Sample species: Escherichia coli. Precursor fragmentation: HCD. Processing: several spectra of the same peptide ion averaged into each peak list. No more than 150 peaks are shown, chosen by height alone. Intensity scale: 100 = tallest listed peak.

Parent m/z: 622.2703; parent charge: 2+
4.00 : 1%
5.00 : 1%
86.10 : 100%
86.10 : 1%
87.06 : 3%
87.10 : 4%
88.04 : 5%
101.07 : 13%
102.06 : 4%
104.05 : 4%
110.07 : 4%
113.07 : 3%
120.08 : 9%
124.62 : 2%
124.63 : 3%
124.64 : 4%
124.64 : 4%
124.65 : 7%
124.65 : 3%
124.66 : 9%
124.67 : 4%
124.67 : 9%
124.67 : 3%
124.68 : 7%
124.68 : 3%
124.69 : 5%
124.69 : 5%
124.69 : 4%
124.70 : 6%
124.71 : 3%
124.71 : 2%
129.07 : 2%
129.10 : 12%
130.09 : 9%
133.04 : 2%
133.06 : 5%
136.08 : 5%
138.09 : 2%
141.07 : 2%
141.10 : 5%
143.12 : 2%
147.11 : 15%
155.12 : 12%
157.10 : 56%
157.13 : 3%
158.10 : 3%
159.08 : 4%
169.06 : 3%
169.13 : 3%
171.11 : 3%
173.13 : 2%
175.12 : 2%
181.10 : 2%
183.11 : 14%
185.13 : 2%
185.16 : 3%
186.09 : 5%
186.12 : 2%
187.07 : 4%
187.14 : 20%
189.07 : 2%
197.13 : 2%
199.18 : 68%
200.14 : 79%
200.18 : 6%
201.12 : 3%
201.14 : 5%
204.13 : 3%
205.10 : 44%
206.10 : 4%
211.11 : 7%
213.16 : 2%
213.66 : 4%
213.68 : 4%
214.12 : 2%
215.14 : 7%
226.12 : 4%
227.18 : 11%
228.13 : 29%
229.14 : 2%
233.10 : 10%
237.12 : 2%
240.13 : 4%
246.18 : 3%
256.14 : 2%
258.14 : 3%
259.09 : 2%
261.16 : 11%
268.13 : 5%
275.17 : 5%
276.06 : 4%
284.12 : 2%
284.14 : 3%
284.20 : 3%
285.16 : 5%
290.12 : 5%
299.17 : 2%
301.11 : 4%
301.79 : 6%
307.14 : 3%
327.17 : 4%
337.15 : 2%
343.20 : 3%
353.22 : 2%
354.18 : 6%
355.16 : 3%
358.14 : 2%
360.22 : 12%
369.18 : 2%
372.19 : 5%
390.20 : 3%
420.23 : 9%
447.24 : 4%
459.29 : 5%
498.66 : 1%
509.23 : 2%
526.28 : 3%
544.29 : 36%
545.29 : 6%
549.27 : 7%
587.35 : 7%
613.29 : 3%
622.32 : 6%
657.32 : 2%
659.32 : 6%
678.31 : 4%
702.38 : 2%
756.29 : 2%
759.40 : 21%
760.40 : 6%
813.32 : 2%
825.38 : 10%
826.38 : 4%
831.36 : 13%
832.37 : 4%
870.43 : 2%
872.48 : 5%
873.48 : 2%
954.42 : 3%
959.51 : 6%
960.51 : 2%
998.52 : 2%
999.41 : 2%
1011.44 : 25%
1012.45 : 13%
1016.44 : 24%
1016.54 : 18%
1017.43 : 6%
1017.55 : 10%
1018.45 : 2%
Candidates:
  TMGEFEEC(cam)LK | 99%
Share of listed intensity explained: 26%; Backbone bonds with an ion: 7 of 9; Protein: Probable phosphatase YcdX (ycdX, P75914); Location: 198-207; Residues whose order the peaks leave open: T1-M2, C8-L9
Ions assigned: 86.10 -> imm(L/I), 87.10 -> imm(L/I) isotope, 102.06 -> imm(E), 104.05 -> imm(M), 120.08 -> imm(F), 129.10 -> y1-H2O, 130.09 -> y1-NH3, 133.04 -> imm(C(cam)), 147.11 -> y1, 205.10 -> a2, 206.10 -> a2 isotope, 233.10 -> b2, 290.12 -> b3, 420.23 -> y3, 549.27 -> y4, 678.31 -> y5, 825.38 -> y6, 826.38 -> y6 isotope, 954.42 -> y7, 1011.44 -> y8, 1012.45 -> y8 isotope